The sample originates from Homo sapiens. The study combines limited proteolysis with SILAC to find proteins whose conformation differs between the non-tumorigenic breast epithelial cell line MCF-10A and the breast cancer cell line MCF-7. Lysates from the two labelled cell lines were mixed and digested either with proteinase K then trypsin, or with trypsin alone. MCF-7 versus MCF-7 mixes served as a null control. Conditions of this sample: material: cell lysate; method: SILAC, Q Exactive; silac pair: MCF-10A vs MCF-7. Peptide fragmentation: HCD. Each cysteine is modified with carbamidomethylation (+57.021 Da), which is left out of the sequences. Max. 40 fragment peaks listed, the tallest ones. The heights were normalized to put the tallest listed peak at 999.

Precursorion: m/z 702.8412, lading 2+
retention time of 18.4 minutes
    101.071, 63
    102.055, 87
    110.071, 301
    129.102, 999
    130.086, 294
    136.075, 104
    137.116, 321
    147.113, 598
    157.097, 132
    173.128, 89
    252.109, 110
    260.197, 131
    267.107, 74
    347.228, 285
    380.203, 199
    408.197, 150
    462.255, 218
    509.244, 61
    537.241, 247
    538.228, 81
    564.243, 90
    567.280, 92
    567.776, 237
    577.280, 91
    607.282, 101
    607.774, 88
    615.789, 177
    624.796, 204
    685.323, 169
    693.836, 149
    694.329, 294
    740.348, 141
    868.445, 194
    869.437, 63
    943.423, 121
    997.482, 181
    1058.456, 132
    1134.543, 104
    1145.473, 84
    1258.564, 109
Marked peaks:
ion	m/z
y1	147.113
y2	260.197
y3	347.228
y4	462.255
y5	577.280
y6	740.348
y7	868.445
y8	997.482
y9	1134.543
y9²⁺	567.776
y10²⁺	624.796
b2	157.097
b4	408.197
b5	537.241
b8	943.423
b9	1058.456
b10	1145.473
b11	1258.564
y1-NH3	130.086
y10-H2O²⁺	615.789
b10-H2O²⁺	564.243
a2	129.102
a4	380.203
a5	509.244
prec-H2O²⁺	693.836
prec-NH3²⁺	694.329
internal NH	252.109
internal HE	267.107
imm. E	102.055
imm. H	110.071
imm. Y	136.075
Match: GVNHEKYDN(+0.98)SLK
Probability: 0.99
Alternative assignments: none close
Modifications: deamidation on N9
Formula: C60H93N17O22
Calculated mass: 1403.6681 Da
Share of listed intensity explained: 86%
Bond coverage: 10 of 11
Observed mass: 1403.668 Da
Residues the ladder does not order: G1-V2